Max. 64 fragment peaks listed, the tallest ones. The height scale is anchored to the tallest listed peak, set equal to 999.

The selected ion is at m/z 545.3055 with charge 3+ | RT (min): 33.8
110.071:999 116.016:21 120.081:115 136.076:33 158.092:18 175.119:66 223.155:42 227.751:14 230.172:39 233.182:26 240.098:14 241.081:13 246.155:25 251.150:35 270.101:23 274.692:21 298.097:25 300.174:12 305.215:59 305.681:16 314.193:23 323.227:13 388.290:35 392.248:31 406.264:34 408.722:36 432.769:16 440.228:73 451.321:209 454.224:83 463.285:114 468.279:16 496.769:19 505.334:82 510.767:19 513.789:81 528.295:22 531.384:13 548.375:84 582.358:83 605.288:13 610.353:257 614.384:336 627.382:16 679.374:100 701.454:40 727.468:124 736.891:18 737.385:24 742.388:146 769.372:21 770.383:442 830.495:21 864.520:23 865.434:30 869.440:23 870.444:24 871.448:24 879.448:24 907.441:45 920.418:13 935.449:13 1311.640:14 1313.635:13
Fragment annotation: 451.321 (y1), 614.384 (y2), 727.468 (y3), 864.520 (y4), 432.769 (y4++), 406.264 (b1), 463.285 (b2), 610.353 (b3), 770.383 (b4), 907.441 (b5), 454.224 (b5++), 510.767 (b6++), 582.358 (a3), 742.388 (a4), 879.448 (a5), 223.155 (HL-CO internal), 251.150 (HL internal), 270.101 (C(cam)H-CO internal), 298.097 (C(cam)H internal), 110.071 (imm(H)), 120.081 (imm(F)), 136.076 (imm(Y)), 305.215 (cleaved tag)
Peptide call: (tmtpro)-TGFC(cam)HLYK(tmtpro) - very high, 99%
Mods: a TMTpro tag on the N-terminus, carbamidomethylation on C4 and a TMTpro tag on K8
Monoisotopic mass: 1632.8943 Da
Precursor error: +0.2 ppm
Intensity explained: 73%
Backbone bonds with an ion: 7 of 7
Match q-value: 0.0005
Source protein: Dipeptidyl peptidase 9 (DPP9, Q86TI2)
Protein positions: 449-456
Organism: Homo sapiens
Observed mass: 1632.895 Da
Order not shown by the fragments: none

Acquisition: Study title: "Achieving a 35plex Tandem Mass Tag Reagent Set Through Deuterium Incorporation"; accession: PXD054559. The analysed material came from Homo sapiens. Conditions of this sample: material: cells. enzyme=trypsin. Fragmentation type: HCD.